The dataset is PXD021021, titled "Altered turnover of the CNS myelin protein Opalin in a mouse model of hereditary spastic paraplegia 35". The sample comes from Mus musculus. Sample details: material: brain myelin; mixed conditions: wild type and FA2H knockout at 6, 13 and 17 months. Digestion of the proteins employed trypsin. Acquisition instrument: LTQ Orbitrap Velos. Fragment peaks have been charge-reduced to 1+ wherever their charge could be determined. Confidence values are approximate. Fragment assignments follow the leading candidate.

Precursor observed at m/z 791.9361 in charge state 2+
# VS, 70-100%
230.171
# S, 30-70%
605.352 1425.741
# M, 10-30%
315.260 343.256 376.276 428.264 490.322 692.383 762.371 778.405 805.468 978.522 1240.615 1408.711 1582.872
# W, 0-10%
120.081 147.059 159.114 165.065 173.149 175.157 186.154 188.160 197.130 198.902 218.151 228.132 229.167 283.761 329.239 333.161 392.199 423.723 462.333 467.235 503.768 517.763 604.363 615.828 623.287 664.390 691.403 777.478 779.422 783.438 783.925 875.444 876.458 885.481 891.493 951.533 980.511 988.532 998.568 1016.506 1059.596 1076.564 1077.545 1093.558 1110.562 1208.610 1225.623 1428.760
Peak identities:
376.276 → y1 +K[+229.1629]
604.363 → y3 +NN
778.405 → y4 +C[+71.0371]
891.493 → y5 +I
978.522 → y6 +S
1240.615 → y8 +FD
343.256 → b1 +[+229.1629]-L
490.322 → b2 +F
605.352 → b3 +D
692.383 → b4 +S
805.468 → b5 +I
1093.558 → b7 +C[+71.0371]N
315.260 → a1
462.333 → a2
664.390 → a4
777.478 → a5
1582.872 → prec
120.081 → immonium F
230.171 → intact tag
Matches:
#1 [+229.1629]-LFDSIC[+71.0371]NNK[+229.1629], 0.99